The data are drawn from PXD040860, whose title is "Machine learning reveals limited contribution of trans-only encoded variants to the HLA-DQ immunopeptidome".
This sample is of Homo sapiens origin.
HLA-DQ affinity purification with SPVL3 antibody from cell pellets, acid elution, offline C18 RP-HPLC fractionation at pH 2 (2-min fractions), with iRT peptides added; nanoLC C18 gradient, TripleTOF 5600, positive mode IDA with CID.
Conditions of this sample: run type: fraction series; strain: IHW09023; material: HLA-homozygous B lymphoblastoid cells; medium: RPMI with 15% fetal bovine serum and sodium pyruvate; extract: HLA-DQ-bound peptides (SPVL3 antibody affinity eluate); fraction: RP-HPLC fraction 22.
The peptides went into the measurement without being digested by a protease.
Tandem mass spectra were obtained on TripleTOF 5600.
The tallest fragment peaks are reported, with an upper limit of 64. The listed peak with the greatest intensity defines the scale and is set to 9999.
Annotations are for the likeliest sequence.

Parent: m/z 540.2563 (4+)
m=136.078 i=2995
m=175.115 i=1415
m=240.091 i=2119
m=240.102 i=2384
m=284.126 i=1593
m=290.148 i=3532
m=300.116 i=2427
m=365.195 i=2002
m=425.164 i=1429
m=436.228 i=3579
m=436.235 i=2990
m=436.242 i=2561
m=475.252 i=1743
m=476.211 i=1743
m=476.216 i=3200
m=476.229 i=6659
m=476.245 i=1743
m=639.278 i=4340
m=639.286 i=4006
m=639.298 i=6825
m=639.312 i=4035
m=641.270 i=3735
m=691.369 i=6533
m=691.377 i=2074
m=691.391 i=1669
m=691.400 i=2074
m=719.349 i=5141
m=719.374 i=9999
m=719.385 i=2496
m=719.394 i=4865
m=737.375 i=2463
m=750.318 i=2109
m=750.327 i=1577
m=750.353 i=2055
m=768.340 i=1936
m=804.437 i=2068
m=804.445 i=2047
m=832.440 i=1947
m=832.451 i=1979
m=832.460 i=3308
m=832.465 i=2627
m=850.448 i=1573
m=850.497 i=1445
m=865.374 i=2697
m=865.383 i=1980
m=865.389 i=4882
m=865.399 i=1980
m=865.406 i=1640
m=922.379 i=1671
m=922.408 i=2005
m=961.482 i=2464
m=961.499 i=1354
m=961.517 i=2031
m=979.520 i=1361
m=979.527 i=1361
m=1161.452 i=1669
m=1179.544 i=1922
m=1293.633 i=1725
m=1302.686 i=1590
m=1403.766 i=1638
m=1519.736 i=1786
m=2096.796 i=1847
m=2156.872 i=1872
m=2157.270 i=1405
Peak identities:
imm(Y) 136.078
y(1) 175.115
EGP internal 284.126
y(2) 290.148
b(3)-18 365.195
b(4)-18 436.228
y(3) 476.229
y(4) 639.286
b(6)-18 719.374
b(6) 737.375
y(5)-18 750.318
y(5) 768.340
b(7)-18 832.451
b(7) 850.448
y(6) 865.383
y(7) 922.408
b(8)-18 961.482
b(8) 979.520
y(9) 1179.544
b(11) 1293.633
b(13) 1519.736
Best candidate: EPRAPWIEQEGPEYWDR
How sure: confident, 99%
Chemical formula: C98H136N26O30 | Calculated mass: 2156.9916 Da | Precursor mass error: +2.1 ppm | Explained intensity: 35% | Backbone bonds with an ion: 10 of 16 | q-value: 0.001 | Organism: Homo sapiens